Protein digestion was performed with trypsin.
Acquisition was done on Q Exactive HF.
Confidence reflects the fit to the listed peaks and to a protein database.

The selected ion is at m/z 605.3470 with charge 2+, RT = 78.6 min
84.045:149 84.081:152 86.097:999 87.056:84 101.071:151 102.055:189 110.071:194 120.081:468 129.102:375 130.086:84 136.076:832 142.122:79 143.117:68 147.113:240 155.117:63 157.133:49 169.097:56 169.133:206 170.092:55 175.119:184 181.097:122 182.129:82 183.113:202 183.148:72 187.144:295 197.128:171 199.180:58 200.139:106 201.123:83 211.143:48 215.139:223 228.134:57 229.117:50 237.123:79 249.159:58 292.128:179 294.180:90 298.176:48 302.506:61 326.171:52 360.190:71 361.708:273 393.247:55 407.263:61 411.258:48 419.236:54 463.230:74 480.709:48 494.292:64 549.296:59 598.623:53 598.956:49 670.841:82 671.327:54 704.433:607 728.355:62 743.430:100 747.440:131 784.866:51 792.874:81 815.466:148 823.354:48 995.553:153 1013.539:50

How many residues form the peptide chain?
10 residues in total.

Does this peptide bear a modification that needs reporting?
Modifications to report: none.

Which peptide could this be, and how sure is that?
LTYQPLSLFK
Confidence: secure, 99%

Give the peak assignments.
Q-NH3 immonium at 84.05; K-NH3 immonium at 84.08; L/I immonium at 86.10; Q immonium at 101.07; F immonium at 120.08; y1-H2O at 129.10; y1-NH3 at 130.09; Y immonium at 136.08; y1 at 147.11; int(LS-H2O) at 183.11; int(PL-CO) at 183.15; a2 at 187.14; b2-H2O at 197.13; int(LS) at 201.12; int(PL) at 211.14; b2 at 215.14; int(YQ) at 292.13; y2 at 294.18; int(PLS) at 298.18; b3-H2O at 360.19; y3 at 407.26; int(PLSL) at 411.26; y4 at 494.29; y6 at 704.43; y7-NH3 at 815.47; y8 at 995.55

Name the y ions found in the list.
y1, y2, y3, y4, y6 and y8.

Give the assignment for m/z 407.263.
m/z 407.263 = y3; the last 3 residues (LFK), charge 1+.

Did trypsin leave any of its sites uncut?
Missed sites: 0.